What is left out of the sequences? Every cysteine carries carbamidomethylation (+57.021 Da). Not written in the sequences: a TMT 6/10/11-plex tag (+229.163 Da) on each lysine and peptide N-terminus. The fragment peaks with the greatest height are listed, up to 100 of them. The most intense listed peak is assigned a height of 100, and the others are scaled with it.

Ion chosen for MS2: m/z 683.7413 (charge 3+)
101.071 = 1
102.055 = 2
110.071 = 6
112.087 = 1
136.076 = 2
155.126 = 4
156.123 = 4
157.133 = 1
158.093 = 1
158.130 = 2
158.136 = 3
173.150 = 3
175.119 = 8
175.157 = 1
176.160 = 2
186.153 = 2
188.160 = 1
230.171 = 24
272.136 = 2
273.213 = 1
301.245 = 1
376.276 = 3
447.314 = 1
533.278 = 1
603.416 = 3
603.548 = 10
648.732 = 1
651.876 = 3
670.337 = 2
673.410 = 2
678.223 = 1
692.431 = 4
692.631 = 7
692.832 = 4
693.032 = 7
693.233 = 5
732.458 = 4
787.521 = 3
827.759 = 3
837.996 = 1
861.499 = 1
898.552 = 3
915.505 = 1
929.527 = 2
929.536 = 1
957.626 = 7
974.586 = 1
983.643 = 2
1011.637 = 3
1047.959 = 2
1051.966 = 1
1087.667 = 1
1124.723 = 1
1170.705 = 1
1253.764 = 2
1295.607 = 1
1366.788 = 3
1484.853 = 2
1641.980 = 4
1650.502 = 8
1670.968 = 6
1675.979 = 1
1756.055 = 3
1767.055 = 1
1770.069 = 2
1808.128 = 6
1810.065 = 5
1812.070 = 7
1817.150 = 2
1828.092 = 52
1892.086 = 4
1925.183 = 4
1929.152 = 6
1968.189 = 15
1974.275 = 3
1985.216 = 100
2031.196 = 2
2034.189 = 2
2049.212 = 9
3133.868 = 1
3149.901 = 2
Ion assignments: [(175.12, "y(1) +R"), (603.42, "y(3) +AK"), (732.46, "y(4) +E"), (861.50, "y(5) +E"), (974.59, "y(6) +I"), (1087.67, "y(7) +I"), (158.09, "y(1)-17"), (898.55, "b(5)-64"), (1011.64, "b(6)-64"), (1124.72, "b(7)-64"), (1170.71, "b(7)-18"), (1253.76, "b(8)-64"), (929.54, "b(11)-17^2"), (2049.21, "parent"), (102.06, "immonium E"), (112.09, "immonium R-17"), (230.17, "cleaved tag")]
Shortlist:
  GGNKM(+15.99)IIEEAKR (90%)
Mods: oxidation on M5; Calculated mass: 2048.2021 Da; Bonds covered: 6 of 11; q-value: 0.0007; Protein: T-complex protein 1 subunit epsilon (CCT5, P48643); Protein positions: 389-400; Neutral mass: 2048.202 Da; Stretches of unproven order: G1-M5, A10-K11

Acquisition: The material is from Homo sapiens. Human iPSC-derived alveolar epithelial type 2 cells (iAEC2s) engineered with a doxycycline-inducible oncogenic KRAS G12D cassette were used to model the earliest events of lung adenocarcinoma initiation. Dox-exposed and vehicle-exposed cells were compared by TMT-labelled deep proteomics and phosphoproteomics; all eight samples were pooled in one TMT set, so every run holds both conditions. Recorded for this sample: strain: iPSC line with NKX2-1 GFP and SFTPC tdTomato reporters; material: iPSC-derived alveolar epithelial type 2 cells; genotype: doxycycline-inducible KRAS G12D in AAVS1; extract: whole proteome; tmt mix: doxycycline vs vehicle. Proteins were subjected to digestion with trypsin. Note that the instrument was Q Exactive HF-X. The software merged each recognised isotope cluster into one peak at charge 1.